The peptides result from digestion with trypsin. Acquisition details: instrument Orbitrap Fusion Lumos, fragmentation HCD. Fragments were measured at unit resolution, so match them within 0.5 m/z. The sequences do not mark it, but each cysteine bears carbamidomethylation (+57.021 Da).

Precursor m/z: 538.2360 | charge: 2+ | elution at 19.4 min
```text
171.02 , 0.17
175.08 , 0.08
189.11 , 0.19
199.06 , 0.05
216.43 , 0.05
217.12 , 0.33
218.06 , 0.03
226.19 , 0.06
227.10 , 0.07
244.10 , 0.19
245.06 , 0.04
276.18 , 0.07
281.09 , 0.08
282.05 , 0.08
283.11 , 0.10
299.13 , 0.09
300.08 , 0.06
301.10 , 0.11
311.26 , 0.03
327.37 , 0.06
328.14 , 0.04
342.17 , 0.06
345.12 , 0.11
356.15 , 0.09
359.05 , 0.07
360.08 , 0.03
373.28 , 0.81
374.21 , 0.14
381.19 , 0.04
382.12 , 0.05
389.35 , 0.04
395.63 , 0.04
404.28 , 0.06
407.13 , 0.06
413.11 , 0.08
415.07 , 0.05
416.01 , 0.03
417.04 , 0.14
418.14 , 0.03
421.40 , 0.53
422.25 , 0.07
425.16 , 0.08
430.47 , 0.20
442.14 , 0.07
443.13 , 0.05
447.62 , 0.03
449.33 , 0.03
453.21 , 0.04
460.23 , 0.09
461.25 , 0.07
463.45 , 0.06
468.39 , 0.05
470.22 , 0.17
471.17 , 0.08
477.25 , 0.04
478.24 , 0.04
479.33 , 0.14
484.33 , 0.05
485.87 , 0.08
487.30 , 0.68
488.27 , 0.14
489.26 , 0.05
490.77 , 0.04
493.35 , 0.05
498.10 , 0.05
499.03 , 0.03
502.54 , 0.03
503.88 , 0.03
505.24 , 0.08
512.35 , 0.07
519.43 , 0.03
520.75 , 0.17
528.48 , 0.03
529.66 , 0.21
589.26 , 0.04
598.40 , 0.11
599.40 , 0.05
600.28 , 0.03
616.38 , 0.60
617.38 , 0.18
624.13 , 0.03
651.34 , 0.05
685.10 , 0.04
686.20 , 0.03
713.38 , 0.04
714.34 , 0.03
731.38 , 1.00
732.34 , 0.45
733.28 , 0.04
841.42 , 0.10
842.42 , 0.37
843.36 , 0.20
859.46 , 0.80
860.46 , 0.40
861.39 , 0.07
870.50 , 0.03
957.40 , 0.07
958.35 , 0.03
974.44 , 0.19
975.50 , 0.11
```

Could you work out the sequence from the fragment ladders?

Precursor neutral mass is 1074.457 Da (m/z 538.2360, charge state 2+).

y ladder (C-terminus first), start = water + proton (19.018):
y1 175.08: +156.06 = R
y2 276.18: +101.10 = T
y3 373.28: +97.10 = P
y4 487.30: +114.02 = N
y5 616.38: +129.08 = E
y6 731.38: +115.00 = D
y7 859.46: +128.08 = K/Q
y8 974.44: +114.98 = D
Final y -> MH+: 101.02 = T

b series, N-terminal residue first, counted from a proton (1.007):
b2 217.12: +216.11 = a gap, perhaps D + T, or E + S
b3 345.12: +128.00 = K/Q
b4 460.23: +115.11 = D
b5 589.26: +129.03 = E

The peptide in the match is TDQDENPTR, at 1074.458 Da by calculation. The mass differences alone cannot distinguish K from Q.

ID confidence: secure, 99%
Assigned peaks:
175.08	y1
189.11	a2
199.06	b2-H2O
217.12	b2
244.10	y4++
276.18	y2
345.12	b3
356.15	y3-NH3
373.28	y3
374.21	y3 isotope
421.40	y7-H2O++
430.47	y7++
442.14	b4-H2O
460.23	b4
487.30	y4
488.27	y4 isotope
589.26	b5
616.38	y5
617.38	y5 isotope
713.38	y6-H2O
731.38	y6
732.34	y6 isotope
841.42	y7-H2O
842.42	y7-NH3
843.36	y7-NH3 isotope
859.46	y7
860.46	y7 isotope
957.40	y8-NH3
958.35	y8-NH3 isotope
974.44	y8
975.50	y8 isotope